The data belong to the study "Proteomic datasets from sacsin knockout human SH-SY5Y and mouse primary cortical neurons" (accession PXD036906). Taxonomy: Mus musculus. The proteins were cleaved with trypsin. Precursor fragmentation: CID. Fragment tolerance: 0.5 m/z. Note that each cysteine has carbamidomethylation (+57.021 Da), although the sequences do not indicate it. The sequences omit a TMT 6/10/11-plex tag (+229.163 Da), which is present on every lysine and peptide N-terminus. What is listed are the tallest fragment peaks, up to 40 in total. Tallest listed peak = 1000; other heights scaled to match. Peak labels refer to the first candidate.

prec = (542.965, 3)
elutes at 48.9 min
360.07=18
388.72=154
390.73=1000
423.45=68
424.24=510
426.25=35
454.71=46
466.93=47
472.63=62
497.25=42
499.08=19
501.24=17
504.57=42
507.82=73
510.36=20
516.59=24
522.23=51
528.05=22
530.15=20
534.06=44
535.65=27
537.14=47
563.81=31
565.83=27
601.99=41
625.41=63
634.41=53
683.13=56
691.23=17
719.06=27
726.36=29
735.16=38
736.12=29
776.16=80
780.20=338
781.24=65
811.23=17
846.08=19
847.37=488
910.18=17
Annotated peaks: 683.13 y7, 780.20 y8 +P, 390.73 y8^2, 426.25 y9^2 +A, 454.71 y10^2 +G, 719.06 b5, 776.16 b6 +G, 388.72 b6^2, 847.37 b7 +A, 424.24 b7^2, 472.63 b8^2 +P, 781.24 y8 13C
Top hit: EFGGVGAPPSPGVAR
Assignment confidence: 0.99
PTMs: only the fixed ones | Chemical formula: C70[13C]4H116N19[15N]O21 | Bonds covered: 4 of 14 | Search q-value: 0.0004 | Protein's organism: Mus musculus | Measured neutral mass: 1625.873 Da